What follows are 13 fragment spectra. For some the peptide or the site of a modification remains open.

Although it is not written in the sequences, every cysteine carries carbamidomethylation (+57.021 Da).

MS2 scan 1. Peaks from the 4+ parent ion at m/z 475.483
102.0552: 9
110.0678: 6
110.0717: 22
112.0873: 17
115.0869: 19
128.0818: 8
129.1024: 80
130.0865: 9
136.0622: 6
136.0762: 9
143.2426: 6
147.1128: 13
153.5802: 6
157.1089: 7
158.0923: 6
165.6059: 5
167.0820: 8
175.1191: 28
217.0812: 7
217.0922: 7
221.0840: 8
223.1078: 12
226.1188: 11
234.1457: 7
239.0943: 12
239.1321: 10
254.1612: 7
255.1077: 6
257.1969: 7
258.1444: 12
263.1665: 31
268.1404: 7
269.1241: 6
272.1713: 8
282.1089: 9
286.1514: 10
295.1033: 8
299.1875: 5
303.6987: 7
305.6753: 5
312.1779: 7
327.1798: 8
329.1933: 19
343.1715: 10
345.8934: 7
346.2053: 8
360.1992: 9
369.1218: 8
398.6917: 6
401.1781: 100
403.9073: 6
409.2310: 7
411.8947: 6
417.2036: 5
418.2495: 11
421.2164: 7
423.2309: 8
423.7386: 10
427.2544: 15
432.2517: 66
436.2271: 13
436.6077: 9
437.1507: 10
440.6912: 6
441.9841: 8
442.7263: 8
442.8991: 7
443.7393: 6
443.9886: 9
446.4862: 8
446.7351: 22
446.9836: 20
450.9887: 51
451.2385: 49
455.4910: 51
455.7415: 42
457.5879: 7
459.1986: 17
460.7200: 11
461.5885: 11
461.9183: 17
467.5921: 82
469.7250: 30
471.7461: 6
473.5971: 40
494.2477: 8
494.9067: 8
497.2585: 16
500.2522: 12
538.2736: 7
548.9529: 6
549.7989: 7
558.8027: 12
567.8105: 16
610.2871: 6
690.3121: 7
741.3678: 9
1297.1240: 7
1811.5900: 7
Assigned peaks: 102.0552 is a1 | 110.0717 is immonium H | 112.0873 is immonium R-NH3 | 157.1089 is y1-H2O | 158.0923 is y1-NH3 | 175.1191 is y1 | 268.1404 is b2-H2O | 269.1241 is b2-NH3 | 286.1514 is b2 | 327.1798 is y5++ | 343.1715 is b5++ | 360.1992 is y3 | 401.1781 is b3 | 423.7386 is y7-NH3++ | 432.2517 is y7++ | 450.9887 is precursor-H3PO4++++ | 451.2385 is precursor-H3PO4++++ isotope | 469.7250 is b8-H3PO4++ | 497.2585 is y4 | 500.2522 is y12+++ | 558.8027 is y10-H3PO4++
Top candidate: ERDQRPSS(ph)PIRHQGR
Posterior probability: 0.75
Next best: ERDQRPS(ph)SPIRHQGR (prob. 0.25)
The doubt is over which residue is modified.
Measured neutral mass: 1897.903 Da

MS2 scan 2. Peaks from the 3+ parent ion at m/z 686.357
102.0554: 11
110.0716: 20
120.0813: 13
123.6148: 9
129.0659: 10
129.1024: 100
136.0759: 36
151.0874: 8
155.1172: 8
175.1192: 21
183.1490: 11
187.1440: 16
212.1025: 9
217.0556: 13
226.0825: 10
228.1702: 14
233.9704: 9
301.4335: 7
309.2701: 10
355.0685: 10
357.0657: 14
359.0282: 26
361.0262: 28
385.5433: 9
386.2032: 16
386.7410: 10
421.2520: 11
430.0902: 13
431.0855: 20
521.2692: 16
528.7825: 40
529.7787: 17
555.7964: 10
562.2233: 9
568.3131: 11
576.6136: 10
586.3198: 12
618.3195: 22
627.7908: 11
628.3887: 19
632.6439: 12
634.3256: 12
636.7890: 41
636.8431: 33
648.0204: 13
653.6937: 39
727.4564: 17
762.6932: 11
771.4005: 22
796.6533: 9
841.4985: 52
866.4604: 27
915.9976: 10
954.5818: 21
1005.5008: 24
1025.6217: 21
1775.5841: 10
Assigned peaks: 129.1024 is y1-H2O | 136.0759 is immonium Y | 228.1702 is b2 | 386.2032 is b8++ | 421.2520 is y7-H3PO4++ | 568.3131 is b6-H2O | 586.3198 is b6 | 628.3887 is y5-H3PO4 | 653.6937 is precursor-H3PO4+++ | 727.4564 is y6-H3PO4 | 771.4005 is b8 | 841.4985 is y7-H3PO4 | 866.4604 is y16-H3PO4++ | 915.9976 is y17-H3PO4++ | 954.5818 is y8-H3PO4 | 1005.5008 is b10 | 1025.6217 is y9-H3PO4
Top candidate: KVDGSVNAYAINVS(ph)QKRK
Posterior probability: 0.99
Molecular formula: C85H146N27O30P; Calculated monoisotopic mass: 2056.0467 Da; Share of listed intensity explained: 43%; Measured neutral mass: 2056.049 Da; Order not shown by the fragments: K1-V2, D3-V6, N7-A8, Y9-A10, I11-K18

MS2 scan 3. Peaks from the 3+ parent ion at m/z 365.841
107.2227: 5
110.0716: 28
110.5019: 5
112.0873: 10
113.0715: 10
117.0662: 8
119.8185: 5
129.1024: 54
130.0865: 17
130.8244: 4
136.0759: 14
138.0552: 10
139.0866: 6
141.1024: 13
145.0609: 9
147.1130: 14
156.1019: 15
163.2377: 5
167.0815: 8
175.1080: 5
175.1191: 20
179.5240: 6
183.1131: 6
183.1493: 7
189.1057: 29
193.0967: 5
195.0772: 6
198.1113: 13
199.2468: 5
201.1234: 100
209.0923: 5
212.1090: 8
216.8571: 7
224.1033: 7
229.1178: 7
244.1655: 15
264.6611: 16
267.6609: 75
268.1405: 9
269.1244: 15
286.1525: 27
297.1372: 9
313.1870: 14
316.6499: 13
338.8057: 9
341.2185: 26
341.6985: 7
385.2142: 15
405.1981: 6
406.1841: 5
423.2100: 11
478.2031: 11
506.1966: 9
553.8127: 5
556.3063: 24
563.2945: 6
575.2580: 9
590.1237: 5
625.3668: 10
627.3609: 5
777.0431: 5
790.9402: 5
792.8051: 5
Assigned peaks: 129.1024 is y1-H2O | 130.0865 is y1-NH3 | 147.1130 is y1 | 201.1234 is a2 | 229.1178 is b2 | 264.6611 is y5-H3PO4++ | 313.1870 is y6-H3PO4++ | 341.6985 is y7-H3PO4++ | 385.2142 is y8-H3PO4++ | 625.3668 is y6-H3PO4
Top candidate: DISGPS(ph)PSKK
Posterior probability: 0.85
Next best: DISGPSPS(ph)KK (prob. 0.10)
The doubt is over which residue is modified.
Molecular formula: C43H75N12O19P; Calculated monoisotopic mass: 1094.5009 Da; Share of listed intensity explained: 30%; Measured neutral mass: 1094.501 Da; Order not shown by the fragments: D1-I2, S3-K9

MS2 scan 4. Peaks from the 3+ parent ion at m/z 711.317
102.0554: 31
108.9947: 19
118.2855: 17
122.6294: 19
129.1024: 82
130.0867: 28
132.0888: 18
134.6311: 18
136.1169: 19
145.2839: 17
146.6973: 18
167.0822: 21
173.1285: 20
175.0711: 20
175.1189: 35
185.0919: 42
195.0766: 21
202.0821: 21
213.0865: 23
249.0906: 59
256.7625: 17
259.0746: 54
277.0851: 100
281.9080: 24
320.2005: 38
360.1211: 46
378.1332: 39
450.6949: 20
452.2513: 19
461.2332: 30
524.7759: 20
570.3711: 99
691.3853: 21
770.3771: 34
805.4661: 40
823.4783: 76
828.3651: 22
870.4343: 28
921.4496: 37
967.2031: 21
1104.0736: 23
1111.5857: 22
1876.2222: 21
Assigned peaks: no assignments
Top candidate: unknown
Measured neutral mass: 2130.929 Da

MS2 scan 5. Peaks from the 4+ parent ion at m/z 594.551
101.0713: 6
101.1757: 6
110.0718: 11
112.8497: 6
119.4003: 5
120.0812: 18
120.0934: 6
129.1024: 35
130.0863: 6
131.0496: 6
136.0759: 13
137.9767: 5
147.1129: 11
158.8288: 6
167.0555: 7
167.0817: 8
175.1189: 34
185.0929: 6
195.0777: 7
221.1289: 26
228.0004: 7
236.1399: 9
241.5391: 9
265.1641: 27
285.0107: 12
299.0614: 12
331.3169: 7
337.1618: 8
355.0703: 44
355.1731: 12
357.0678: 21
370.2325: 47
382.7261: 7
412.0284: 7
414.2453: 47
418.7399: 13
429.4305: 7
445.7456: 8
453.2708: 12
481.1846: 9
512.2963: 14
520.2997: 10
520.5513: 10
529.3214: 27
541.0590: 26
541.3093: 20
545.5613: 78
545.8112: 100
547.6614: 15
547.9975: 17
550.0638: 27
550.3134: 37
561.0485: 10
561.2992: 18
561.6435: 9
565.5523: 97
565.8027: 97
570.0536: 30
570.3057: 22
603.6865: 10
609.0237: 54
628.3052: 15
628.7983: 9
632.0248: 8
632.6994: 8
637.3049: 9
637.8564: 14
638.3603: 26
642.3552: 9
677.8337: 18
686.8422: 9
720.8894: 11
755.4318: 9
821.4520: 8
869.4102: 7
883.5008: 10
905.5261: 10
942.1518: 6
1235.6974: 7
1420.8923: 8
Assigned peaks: no assignments
Top candidate: unidentified
Measured neutral mass: 2374.175 Da

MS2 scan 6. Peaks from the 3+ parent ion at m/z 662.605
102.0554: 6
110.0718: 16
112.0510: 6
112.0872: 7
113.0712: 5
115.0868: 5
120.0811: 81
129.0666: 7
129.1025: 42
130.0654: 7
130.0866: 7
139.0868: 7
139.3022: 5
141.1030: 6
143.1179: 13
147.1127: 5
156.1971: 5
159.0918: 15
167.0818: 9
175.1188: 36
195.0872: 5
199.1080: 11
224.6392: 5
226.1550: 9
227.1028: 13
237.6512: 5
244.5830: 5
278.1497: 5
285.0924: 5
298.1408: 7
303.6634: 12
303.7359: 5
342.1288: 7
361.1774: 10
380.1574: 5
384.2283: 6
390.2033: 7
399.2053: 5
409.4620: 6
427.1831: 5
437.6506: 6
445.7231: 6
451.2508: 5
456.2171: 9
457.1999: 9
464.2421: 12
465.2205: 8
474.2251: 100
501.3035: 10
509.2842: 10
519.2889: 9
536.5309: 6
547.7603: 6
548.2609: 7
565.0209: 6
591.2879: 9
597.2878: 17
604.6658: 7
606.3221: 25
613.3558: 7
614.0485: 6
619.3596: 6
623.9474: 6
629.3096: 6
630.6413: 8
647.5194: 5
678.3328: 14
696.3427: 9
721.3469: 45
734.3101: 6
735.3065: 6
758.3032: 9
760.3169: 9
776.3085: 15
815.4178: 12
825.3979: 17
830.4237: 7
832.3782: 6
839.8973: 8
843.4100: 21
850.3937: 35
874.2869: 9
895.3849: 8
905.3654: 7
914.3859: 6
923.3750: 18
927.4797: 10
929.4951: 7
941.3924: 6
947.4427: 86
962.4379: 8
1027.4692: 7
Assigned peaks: 102.0554 is immonium E | 112.0872 is immonium R-NH3 | 120.0811 is immonium F | 175.1188 is y1 | 199.1080 is internal PE-CO | 227.1028 is internal PE | 303.6634 is y5++ | 342.1288 is internal PED | 361.1774 is y6++ | 437.6506 is b8-H2O++ | 465.2205 is y8-H2O++ | 474.2251 is y8++ | 519.2889 is y4 | 547.7603 is y9++ | 548.2609 is y9++ isotope | 606.3221 is y5 | 721.3469 is y6 | 825.3979 is y15-H3PO4++ | 832.3782 is y7-H2O | 850.3937 is y7 | 874.2869 is b8-H2O | 941.3924 is b9-H3PO4 | 947.4427 is y8
Top candidate: AS(ph)SRVS(ph)GSFPEDSSKER
Posterior probability: 0.50
Next best: AS(ph)S(ph)RVSGSFPEDSSKER (prob. 0.30); AS(ph)SRVSGS(ph)FPEDSSKER (prob. 0.10); ASS(ph)RVS(ph)GSFPEDSSKER (prob. 0.05)
The doubt is over which residue is modified.
Measured neutral mass: 1984.793 Da

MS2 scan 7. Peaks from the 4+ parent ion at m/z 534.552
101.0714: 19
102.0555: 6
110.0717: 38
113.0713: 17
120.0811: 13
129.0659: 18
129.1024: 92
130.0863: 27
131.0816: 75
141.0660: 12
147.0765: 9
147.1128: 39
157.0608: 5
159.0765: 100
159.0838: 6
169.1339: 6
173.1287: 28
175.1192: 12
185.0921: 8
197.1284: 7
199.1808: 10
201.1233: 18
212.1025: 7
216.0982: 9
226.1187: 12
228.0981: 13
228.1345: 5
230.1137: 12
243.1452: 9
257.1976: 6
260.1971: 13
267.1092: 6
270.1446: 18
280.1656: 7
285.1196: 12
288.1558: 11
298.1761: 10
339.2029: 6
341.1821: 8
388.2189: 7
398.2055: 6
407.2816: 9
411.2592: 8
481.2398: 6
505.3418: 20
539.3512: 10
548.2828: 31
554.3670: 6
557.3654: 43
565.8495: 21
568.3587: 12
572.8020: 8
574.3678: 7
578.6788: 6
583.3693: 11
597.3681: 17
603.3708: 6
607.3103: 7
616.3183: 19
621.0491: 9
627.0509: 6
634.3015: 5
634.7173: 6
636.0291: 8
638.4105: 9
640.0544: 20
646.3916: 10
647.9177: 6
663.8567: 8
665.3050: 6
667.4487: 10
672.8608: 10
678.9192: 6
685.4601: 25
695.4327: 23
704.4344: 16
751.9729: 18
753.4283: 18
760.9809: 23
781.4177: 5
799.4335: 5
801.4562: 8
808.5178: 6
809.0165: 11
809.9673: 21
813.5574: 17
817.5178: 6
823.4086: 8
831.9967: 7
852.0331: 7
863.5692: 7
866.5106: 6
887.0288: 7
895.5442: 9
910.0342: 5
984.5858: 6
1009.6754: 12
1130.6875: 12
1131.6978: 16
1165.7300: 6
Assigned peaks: 129.1024 is y1-H2O | 130.0863 is y1-NH3 | 131.0816 is a2 | 141.0660 is b2-H2O | 147.1128 is y1 | 159.0765 is b2 | 212.1025 is b3-H2O | 216.0982 is internal GAS | 230.1137 is b3 | 260.1971 is y2 | 270.1446 is internal SSL-H2O | 280.1656 is internal PSL-H2O | 288.1558 is internal SSL | 298.1761 is internal PSL | 407.2816 is y7++ | 411.2592 is internal PSLL | 505.3418 is y9++ | 539.3512 is y5-H2O | 557.3654 is y5 | 583.3693 is y11-H3PO4++ | 636.0291 is y17+++ | 667.4487 is y6-H2O | 685.4601 is y6 | 704.4344 is y13-H3PO4++ | 753.4283 is y13++ | 760.9809 is y14-H3PO4++ | 801.4562 is y14-NH3++ | 809.9673 is y14++ | 813.5574 is y7 | 817.5178 is y15-H3PO4++ | 866.5106 is y15++ | 910.0342 is y16++ | 1009.6754 is y9 | 1165.7300 is y11-H3PO4
Top candidate: TGASSLLNKSS(ph)PVKKPSLLK
Posterior probability: 0.75
Next best: TGASSLLNKS(ph)SPVKKPSLLK (prob. 0.25)
The doubt is over which residue is modified.
Measured neutral mass: 2134.179 Da

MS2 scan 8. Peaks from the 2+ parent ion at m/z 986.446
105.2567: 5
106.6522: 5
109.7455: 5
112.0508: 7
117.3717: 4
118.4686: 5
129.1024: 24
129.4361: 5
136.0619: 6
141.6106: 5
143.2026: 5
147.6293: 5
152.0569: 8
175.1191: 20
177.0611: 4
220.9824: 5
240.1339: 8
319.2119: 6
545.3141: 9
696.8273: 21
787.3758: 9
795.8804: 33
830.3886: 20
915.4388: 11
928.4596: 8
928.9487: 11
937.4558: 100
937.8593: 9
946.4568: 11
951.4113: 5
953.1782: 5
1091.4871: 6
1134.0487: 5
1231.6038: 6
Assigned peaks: no assignments
Top candidate: unidentified
Measured neutral mass: 1970.877 Da

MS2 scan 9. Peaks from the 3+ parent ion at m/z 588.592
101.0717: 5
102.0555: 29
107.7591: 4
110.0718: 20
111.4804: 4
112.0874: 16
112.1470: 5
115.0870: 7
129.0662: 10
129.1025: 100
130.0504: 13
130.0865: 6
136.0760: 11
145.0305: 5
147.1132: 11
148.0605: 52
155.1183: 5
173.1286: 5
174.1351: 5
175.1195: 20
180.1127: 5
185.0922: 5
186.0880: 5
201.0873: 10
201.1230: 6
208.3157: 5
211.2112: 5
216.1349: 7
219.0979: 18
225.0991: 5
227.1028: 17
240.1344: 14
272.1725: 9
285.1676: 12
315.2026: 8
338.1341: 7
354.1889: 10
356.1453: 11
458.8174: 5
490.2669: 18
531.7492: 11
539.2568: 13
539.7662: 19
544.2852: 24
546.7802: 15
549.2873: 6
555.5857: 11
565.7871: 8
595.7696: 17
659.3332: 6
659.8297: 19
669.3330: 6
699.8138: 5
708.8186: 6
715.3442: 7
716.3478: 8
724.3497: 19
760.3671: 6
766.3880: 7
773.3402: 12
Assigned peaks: no assignments
Top candidate: unassigned
Measured neutral mass: 1762.754 Da

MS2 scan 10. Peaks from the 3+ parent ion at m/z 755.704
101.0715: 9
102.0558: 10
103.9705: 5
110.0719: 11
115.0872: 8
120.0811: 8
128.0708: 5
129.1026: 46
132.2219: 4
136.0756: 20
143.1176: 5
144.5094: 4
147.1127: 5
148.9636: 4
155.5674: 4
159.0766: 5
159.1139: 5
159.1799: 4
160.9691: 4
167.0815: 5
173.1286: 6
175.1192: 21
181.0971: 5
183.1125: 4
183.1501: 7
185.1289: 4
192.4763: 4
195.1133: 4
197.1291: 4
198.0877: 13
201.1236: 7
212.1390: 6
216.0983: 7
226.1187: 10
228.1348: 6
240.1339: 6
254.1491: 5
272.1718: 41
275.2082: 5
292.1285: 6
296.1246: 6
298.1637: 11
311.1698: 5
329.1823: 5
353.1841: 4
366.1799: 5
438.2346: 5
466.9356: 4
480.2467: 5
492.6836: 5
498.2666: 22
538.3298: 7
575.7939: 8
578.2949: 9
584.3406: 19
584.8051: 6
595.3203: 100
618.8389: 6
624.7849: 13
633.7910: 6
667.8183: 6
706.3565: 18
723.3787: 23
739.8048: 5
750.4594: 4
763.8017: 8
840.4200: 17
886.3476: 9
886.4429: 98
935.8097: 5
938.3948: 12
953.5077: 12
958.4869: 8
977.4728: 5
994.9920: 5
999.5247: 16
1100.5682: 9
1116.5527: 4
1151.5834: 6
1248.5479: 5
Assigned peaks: 101.0715 is immonium Q | 102.0558 is immonium E | 136.0756 is immonium Y | 159.0766 is internal SA | 175.1192 is y1 | 195.1133 is internal PP | 198.0877 is internal QS-H2O | 216.0983 is internal QS | 226.1187 is internal QP | 228.1348 is internal IN | 272.1718 is y2 | 292.1285 is internal YQ | 298.1637 is y5++ | 311.1698 is internal INT-H2O | 329.1823 is internal INT | 353.1841 is y6-H2O++ | 498.2666 is y4 | 578.2949 is y5-NH3 | 584.8051 is b12-H3PO4++ | 595.3203 is y5 | 624.7849 is b12-H2O++ | 633.7910 is b12++ | 706.3565 is y6-NH3 | 723.3787 is y6 | 840.4200 is b9-H3PO4 | 886.4429 is y7 | 938.3948 is b9 | 953.5077 is b10-H3PO4 | 999.5247 is y8 | 1100.5682 is y9
Top candidate: IKAS(ph)QSAGDINTIYQPPEPR
Posterior probability: 0.50
Next best: IKASQS(ph)AGDINTIYQPPEPR (prob. 0.50)
The doubt is over which residue is modified.
Measured neutral mass: 2264.090 Da

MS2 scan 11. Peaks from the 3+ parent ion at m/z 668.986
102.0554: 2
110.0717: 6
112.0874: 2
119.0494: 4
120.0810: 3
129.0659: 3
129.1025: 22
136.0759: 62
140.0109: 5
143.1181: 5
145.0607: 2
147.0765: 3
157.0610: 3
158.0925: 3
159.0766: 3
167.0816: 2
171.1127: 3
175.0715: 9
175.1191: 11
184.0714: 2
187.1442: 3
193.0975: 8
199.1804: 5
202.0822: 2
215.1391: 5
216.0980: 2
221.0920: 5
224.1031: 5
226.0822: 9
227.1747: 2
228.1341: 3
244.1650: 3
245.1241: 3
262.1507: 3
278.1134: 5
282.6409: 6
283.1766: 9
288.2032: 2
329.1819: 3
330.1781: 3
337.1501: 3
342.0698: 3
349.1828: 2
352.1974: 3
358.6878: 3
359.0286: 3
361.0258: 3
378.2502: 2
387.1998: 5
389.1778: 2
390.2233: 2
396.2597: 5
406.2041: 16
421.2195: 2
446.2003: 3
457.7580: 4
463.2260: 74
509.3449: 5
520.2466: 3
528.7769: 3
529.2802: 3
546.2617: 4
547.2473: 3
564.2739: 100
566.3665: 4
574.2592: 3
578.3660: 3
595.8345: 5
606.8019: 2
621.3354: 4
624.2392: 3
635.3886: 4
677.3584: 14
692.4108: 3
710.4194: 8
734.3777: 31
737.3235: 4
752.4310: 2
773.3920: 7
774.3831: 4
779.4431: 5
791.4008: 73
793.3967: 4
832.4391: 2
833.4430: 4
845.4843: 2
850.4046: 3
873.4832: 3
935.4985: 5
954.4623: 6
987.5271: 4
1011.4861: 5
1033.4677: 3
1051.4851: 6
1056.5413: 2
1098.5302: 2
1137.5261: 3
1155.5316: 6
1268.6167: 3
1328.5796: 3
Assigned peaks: 112.0874 is immonium R-NH3 | 136.0759 is immonium Y | 143.1181 is internal LG-CO | 145.0607 is internal GS | 147.0765 is a2 | 157.0610 is b2-H2O | 158.0925 is y1-NH3 | 159.0766 is internal TG | 171.1127 is internal LG | 175.0715 is b2 | 175.1191 is y1 | 184.0714 is internal GSG-H2O | 187.1442 is internal LT-CO | 193.0975 is internal GY-CO | 199.1804 is internal LL-CO | 202.0822 is internal GSG | 215.1391 is internal LT | 216.0980 is internal TGG | 221.0920 is internal GY | 227.1747 is internal LL | 228.1341 is internal GGL | 245.1241 is y2-NH3 | 262.1507 is y2 | 278.1134 is internal GYG | 282.6409 is y6++ | 283.1766 is internal PGK | 329.1819 is internal GGLT | 330.1781 is y7-H2O++ | 342.0698 is b3 | 349.1828 is y3 | 358.6878 is y8-H2O++ | 387.1998 is y9-H2O++ | 389.1778 is y4-NH3 | 396.2597 is internal PGKL | 406.2041 is y4 | 446.2003 is y5-NH3 | 463.2260 is y5 | 509.3449 is internal PGKLL | 546.2617 is y6-H2O | 547.2473 is y6-NH3 | 564.2739 is y6 | 566.3665 is internal PGKLLG | 624.2392 is b6 | 677.3584 is y7 | 734.3777 is y8 | 737.3235 is b7 | 752.4310 is b8-H3PO4 | 773.3920 is y9-H2O | 774.3831 is y9-H2O isotope | 791.4008 is y9 | 832.4391 is y18++ | 850.4046 is b8 | 954.4623 is y10 | 1011.4861 is y11 | 1033.4677 is b11-H2O | 1051.4851 is b11 | 1137.5261 is y13-H2O | 1155.5316 is y13 | 1268.6167 is y14 | 1328.5796 is b14
Top candidate: SSS(ph)PGKLLGSGYGGLTGGSSR
Posterior probability: 0.90
Next best: SS(ph)SPGKLLGSGYGGLTGGSSR (prob. 0.05)
The doubt is over which residue is modified.
Molecular formula: C80H134N25O33P; Calculated monoisotopic mass: 2003.9313 Da; Share of listed intensity explained: 78%; Measured neutral mass: 2003.936 Da; Order not shown by the fragments: P4-K6, G9-S10

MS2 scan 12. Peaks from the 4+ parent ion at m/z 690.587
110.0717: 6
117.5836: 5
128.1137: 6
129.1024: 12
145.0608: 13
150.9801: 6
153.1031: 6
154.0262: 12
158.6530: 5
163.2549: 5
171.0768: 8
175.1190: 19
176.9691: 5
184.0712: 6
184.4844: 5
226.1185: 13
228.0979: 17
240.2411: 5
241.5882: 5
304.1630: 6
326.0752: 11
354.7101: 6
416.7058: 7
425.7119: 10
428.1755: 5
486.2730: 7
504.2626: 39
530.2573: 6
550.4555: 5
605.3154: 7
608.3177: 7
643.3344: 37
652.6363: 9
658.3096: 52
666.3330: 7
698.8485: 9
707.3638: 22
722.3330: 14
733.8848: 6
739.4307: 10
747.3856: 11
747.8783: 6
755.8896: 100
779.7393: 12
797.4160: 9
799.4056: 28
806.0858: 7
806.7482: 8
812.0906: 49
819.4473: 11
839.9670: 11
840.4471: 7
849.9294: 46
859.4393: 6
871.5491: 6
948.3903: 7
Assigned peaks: 145.0608 is b2 | 175.1190 is y1 | 226.1185 is internal PQ | 228.0979 is b3-H3PO4 | 326.0752 is b3 | 425.7119 is b9-H3PO4++ | 486.2730 is y8++ | 504.2626 is y13+++ | 643.3344 is y11++ | 698.8485 is y12-NH3++ | 707.3638 is y12++ | 747.3856 is y20+++ | 755.8896 is y13++ | 779.7393 is y21+++ | 799.4056 is y14++ | 812.0906 is y22+++ | 849.9294 is y15++ | 948.3903 is b9
Top candidate: SGT(ph)PPRQGSITSPQANEQSVTPQRR
Posterior probability: 0.95
Molecular formula: C109H184N39O43P; Calculated monoisotopic mass: 2758.3148 Da; Share of listed intensity explained: 59%; Measured neutral mass: 2758.319 Da; Order not shown by the fragments: S1-G2, R6-S9, A15-E17, Q18-R24

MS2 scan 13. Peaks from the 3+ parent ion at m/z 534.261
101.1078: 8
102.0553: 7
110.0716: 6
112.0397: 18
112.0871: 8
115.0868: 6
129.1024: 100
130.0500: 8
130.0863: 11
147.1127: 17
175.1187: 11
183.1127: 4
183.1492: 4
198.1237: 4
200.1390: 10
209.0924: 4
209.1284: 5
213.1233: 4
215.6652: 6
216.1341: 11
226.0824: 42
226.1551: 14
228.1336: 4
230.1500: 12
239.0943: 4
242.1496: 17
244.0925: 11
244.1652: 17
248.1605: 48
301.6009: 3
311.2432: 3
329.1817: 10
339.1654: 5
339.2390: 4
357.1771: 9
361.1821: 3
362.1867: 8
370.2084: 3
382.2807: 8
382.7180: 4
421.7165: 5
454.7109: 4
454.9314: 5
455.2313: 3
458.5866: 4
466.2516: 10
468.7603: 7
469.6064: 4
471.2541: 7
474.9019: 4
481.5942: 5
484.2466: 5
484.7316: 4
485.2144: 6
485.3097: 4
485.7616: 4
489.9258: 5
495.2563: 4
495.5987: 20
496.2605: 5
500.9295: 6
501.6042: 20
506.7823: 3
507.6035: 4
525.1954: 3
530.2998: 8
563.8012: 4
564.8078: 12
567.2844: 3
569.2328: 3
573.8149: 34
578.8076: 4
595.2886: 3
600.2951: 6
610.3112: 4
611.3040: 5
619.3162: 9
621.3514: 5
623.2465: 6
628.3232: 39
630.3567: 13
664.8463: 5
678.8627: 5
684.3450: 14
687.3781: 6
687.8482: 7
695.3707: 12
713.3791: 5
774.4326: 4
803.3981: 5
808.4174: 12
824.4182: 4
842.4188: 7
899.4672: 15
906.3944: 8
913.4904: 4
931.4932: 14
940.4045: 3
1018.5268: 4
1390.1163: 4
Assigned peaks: 101.1078 is immonium K | 102.0553 is a1 | 112.0871 is immonium R-NH3 | 129.1024 is y1-H2O | 130.0500 is b1 | 130.0863 is y1-NH3 | 147.1127 is y1 | 226.0824 is b2-H2O | 230.1500 is y2-H2O | 244.0925 is b2 | 248.1605 is y2 | 329.1817 is a3 | 339.1654 is b3-H2O | 357.1771 is b3 | 466.2516 is y9-H3PO4++ | 501.6042 is precursor-H3PO4+++ | 530.2998 is y10-H3PO4++ | 573.8149 is y11-H3PO4++ | 628.3232 is b12-H3PO4++ | 630.3567 is y5-NH3 | 687.3781 is y13-H3PO4++ | 931.4932 is y9-H3PO4
Top candidate: (ac)-SNLSKGTGS(ph)RKDTK
Posterior probability: 0.55
Next best: (ac)-SNLSKGT(ph)GSRKDTK (prob. 0.40)
The doubt is over which residue is modified.
Measured neutral mass: 1599.761 Da

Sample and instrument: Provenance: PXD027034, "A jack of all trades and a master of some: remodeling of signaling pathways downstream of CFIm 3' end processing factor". Taxon: Homo sapiens. The peptides were measured on Q Exactive HF.